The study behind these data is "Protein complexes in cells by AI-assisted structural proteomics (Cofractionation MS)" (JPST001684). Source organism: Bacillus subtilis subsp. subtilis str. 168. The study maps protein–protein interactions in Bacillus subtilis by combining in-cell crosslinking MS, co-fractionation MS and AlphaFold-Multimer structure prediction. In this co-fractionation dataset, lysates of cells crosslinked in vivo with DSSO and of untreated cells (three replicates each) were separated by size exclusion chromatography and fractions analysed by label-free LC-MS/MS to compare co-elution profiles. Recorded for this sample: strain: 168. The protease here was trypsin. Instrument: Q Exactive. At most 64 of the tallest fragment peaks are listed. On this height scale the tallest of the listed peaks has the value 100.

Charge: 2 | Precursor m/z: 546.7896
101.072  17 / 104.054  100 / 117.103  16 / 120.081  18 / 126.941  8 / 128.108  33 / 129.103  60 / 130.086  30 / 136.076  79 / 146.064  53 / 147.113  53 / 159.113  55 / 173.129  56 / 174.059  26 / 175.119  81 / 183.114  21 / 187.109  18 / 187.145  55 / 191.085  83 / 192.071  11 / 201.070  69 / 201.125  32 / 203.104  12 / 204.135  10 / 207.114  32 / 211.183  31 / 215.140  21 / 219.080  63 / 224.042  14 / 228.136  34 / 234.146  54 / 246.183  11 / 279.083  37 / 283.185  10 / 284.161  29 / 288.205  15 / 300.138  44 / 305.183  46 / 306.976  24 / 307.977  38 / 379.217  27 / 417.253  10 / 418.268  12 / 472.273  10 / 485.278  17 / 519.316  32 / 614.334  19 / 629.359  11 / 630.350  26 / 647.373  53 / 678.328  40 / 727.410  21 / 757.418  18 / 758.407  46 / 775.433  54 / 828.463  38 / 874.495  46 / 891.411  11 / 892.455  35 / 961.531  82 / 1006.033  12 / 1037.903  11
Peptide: MSVQQTLASK
Estimated confidence: 0.99
Mods: none; Calculated mass: 1091.5645 Da; Precursor error: +0.1 ppm; Matched intensity: 57%; Bonds covered: 9 of 9; Order taken from the database: none
Marked peaks: 104.054 = immonium M; 191.085 = a2; 961.531 = y9; 201.070 = b2-H2O; 219.080 = b2; 129.103 = y1-H2O; 187.145 = int. TL-CO; 159.113 = int. SV-CO; 234.146 = y2; 775.433 = y7; 147.113 = y1; 647.373 = y6; 305.183 = y3; 758.407 = y7-NH3; 874.495 = y8; 300.138 = b3-H2O; 228.136 = int. VQ; 519.316 = y5; 130.086 = y1-NH3; 379.217 = y7-H2O^2; 630.350 = y6-NH3; 215.140 = int. TL; 757.418 = y7-H2O; 187.109 = int. SV; 101.072 = immonium Q; 418.268 = y4; 629.359 = y6-H2O